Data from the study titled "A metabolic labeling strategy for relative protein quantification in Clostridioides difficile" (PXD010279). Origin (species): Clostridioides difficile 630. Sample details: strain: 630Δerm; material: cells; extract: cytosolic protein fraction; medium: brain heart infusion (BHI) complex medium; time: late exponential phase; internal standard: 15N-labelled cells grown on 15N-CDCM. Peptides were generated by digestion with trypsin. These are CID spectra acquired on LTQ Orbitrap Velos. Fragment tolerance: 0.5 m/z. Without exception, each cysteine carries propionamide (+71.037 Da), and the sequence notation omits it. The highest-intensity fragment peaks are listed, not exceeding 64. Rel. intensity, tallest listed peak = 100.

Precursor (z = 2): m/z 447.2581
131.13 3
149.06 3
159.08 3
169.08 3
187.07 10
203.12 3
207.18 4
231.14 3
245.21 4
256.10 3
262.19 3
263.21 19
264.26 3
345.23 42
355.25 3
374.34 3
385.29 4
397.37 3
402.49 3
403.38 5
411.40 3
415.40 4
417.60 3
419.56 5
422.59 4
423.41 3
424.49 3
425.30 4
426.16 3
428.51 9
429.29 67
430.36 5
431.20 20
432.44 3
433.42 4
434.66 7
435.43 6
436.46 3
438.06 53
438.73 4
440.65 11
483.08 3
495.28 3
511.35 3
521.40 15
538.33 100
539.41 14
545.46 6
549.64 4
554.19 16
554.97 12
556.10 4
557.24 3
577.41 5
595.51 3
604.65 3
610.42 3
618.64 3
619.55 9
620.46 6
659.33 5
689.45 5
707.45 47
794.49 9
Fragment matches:
  374.34 y3 +NLK
  521.40 y4 +F
  707.45 y6 +SV
  794.49 y7 +S
  187.07 b2 +VS
  689.45 y6-H2O
  169.08 b2-H2O
  256.10 b3-H2O
  355.25 b4-H2O
  159.08 a2
  345.23 y6-H2O²⁺ or a4
  438.06 parent-H2O²⁺
Interpretation: VSSVFNLK - 98%
Chemical formula: C41H68N10O12 | Theoretical neutral mass: 892.5018 Da | Mass error: -0.2 ppm | Protein's organism: Clostridioides difficile | Stretches of unproven order: S3-V4, N6-K8